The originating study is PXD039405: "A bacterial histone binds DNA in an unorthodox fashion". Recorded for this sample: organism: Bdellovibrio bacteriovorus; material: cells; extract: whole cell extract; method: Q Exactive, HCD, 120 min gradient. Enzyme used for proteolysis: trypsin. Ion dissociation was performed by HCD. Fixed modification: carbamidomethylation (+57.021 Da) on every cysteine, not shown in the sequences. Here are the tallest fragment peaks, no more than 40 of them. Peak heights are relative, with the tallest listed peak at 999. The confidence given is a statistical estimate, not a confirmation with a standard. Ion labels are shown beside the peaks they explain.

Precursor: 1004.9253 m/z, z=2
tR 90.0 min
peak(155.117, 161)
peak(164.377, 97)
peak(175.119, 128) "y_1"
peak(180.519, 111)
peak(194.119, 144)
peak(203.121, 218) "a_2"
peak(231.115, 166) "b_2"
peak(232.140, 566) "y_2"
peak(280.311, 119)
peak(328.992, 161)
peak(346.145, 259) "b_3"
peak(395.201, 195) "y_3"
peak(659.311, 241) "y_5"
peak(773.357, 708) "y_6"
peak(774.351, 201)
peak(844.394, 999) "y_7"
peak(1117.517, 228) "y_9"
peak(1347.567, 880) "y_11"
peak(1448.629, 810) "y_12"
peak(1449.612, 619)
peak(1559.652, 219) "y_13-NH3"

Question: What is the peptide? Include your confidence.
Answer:
  VMDSQTDDCIANTYYGR (99%)